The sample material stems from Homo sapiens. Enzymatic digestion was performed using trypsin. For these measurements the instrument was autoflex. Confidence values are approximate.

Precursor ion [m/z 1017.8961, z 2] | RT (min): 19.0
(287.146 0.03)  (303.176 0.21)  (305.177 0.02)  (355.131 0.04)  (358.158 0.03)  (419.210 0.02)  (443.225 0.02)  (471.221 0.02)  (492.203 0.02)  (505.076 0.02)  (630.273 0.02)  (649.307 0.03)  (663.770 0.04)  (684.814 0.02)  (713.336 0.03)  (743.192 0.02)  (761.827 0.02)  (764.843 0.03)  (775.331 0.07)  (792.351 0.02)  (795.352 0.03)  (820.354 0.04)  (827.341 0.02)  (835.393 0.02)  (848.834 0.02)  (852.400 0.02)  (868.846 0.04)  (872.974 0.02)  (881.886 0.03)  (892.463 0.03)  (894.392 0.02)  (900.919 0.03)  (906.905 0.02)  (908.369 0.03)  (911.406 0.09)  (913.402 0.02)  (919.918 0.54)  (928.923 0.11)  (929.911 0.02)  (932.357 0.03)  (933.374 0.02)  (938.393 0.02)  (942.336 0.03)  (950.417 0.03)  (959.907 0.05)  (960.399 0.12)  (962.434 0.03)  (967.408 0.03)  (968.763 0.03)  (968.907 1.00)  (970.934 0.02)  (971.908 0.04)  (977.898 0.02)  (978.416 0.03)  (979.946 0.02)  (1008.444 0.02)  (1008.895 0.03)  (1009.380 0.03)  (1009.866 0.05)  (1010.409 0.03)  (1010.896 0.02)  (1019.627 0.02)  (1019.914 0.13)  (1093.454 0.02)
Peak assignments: 968.907 is precursor-H3PO4^2; 303.176 is y(2); 775.331 is y(6); 355.131 is b(4)-NH3; 663.770 is y(10)^2; 932.357 is y(15)^2; 1009.380 is precursor-NH3^2; 942.336 is y(7); 1008.895 is precursor-H2O^2; 443.225 is a(5); 1093.454 is b(10); 471.221 is b(5)
Peptide candidates: {"GNEAVAS(ph)RDLS(ph)ENNDQR": 0.90}
Elemental formula: C72H121N27O38P2 | Error: -3.2 ppm | Bond coverage: 6 of 16 | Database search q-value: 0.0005 | Protein match: Golgi membrane protein 1 (GOLM1, Q8NBJ4) | Observed mass: 2033.778 Da | Order not fixed by the main ion series: G1-N2, E3-V5, A6-S7, R8-L10, E12-D15, Q16-R17